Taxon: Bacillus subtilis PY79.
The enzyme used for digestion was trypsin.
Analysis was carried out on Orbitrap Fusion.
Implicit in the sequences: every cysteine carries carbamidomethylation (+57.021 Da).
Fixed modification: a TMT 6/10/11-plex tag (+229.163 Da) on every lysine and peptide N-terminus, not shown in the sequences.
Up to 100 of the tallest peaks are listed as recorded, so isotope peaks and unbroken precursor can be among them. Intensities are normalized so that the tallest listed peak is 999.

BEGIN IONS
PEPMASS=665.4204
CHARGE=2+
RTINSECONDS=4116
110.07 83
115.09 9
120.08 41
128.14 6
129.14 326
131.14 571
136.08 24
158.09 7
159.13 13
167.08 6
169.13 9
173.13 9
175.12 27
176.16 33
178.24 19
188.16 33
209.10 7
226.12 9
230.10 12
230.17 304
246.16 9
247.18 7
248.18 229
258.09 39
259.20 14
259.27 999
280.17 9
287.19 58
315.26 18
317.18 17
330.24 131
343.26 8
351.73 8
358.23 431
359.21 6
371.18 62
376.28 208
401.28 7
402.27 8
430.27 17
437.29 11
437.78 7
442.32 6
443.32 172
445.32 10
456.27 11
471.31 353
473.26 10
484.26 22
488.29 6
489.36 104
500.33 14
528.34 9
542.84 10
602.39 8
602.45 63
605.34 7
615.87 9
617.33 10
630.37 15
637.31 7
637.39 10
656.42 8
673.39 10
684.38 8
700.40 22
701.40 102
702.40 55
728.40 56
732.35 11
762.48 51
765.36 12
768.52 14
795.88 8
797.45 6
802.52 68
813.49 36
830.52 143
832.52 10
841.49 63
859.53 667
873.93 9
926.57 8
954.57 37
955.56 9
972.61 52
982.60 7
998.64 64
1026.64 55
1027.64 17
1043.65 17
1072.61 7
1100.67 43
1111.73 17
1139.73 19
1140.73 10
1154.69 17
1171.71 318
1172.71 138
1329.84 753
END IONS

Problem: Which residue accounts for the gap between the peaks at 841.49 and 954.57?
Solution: Taking the difference yields 113.08, in agreement with leucine or isoleucine (L/I), residue mass 113.08.

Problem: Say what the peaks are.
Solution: 128.14 reporter; 129.14 reporter; 131.14 reporter; 230.10 internal PC-28; 230.17 cleaved tag; 258.09 internal PC; 259.20 a1; 287.19 b1; 330.24 a2; 358.23 b2; 371.18 internal IPC; 376.28 y1; 430.27 y5(2+); 443.32 a3; 471.31 b3; 484.26 internal IPCL; 489.36 y2; 602.45 y3; 656.42 precursor-18(2+); 700.40 a5; 728.40 b5; 762.48 y4; 813.49 a6; 841.49 b6; 859.53 y5; 926.57 a7; 954.57 b7; 972.61 y6; 1043.65 y7; 1329.84 precursor

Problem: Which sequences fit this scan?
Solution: GAIPCLLK, high

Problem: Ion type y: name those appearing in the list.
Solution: y1, y2, y3, y4, y5, y6 and y7.

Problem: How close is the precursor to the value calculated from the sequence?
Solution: Calculated m/z 665.4201 implies an error of +0.5 ppm.

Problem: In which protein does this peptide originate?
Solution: Phosphoribosylformylglycinamidine synthase subunit PurL (purL, P12042), residues 732 to 739.

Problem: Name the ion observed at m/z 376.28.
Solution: Peak m/z 376.28 -> y1: the last residue (K), charge 1+.